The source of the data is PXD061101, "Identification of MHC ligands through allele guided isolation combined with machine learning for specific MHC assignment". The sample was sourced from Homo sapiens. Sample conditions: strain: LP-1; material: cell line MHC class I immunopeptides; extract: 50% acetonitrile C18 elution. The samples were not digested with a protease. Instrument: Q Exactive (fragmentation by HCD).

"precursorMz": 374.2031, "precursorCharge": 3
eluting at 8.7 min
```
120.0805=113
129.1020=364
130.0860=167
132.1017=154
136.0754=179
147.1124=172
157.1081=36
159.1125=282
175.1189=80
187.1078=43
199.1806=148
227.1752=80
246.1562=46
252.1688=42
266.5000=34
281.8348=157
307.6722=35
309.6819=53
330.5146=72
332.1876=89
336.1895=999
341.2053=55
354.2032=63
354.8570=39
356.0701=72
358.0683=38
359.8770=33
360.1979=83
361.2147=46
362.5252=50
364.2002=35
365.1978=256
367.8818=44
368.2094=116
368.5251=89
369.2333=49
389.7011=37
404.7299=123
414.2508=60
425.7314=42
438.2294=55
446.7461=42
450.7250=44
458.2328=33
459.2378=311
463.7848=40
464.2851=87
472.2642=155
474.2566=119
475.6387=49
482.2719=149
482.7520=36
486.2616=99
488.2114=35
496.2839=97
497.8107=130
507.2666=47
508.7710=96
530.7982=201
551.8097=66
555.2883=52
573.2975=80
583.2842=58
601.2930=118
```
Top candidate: SVRDRFNAR 0.99
PTMs: none | Calculated monoisotopic mass: 1119.5897 Da | Error: -2.0 ppm | Bond coverage: 7 of 8 | Precursor neutral mass: 1119.587 Da | Residues whose order the peaks leave open: S1-V2
Peak assignments:
m/z 175.12: y1
m/z 246.16: y2
m/z 360.20: y3
m/z 507.27: y4
m/z 332.19: y5 2+
m/z 389.70: y6 2+
m/z 187.11: b2
m/z 458.23: b4
m/z 307.67: b5 2+
m/z 438.23: b7 2+
m/z 157.11: y1-H2O
m/z 459.24: y7-NH3 2+
m/z 508.77: y8-NH3 2+
m/z 159.11: a2
m/z 368.53: precursor-NH3 3+
m/z 120.08: immonium F